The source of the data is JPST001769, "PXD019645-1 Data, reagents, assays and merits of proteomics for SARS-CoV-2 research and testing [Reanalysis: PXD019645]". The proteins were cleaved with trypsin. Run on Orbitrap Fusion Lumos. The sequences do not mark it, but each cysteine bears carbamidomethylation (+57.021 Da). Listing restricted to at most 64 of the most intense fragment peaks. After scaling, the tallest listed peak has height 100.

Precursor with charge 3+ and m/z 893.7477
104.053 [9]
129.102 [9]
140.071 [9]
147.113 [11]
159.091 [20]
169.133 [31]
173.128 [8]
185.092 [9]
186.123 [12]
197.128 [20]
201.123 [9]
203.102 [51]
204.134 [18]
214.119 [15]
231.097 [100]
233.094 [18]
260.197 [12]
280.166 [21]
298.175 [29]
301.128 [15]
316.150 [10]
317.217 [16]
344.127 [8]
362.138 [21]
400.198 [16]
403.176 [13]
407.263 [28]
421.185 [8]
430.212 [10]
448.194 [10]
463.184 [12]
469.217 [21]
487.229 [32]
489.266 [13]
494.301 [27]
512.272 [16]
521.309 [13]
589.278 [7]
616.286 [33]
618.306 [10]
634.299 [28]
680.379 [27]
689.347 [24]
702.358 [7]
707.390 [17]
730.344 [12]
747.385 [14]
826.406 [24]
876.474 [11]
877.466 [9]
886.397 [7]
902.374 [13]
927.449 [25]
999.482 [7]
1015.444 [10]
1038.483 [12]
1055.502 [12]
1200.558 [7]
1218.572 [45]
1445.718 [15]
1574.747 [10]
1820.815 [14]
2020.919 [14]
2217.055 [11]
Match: TEMTPVTVDMENIYQTHAEGDIGK (prob. 99%)
Modifications: none; Formula: C113H179N29O42S2; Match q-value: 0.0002
Fragment annotation: b2 = 231.097; a2 = 203.102; y11 = 1218.572; int(PV-CO) = 169.133; int(TPV) = 298.175; y9 = 927.449; y7 = 689.347; y8 = 826.406; int(TPV-H2O) = 280.166; b3 = 362.138; int(PV) = 197.128; int(MT) = 233.094; y2 = 204.134; y3 = 317.217; int(PVTVD) = 512.272; y13 = 1445.718; y18 = 2020.919; y16 = 1820.815; y5 = 489.266; y10 = 1055.502; y2-H2O = 186.123; b4 = 463.184; y10-NH3 = 1038.483; y20 = 2217.055; y1 = 147.113; y6 = 618.306; int(TVD) = 316.150; y14 = 1574.747; y1-H2O = 129.102; imm(M) = 104.053; int(VT) = 201.123; int(VT-CO) = 173.128; b3-H2O = 344.127; y11-H2O = 1200.558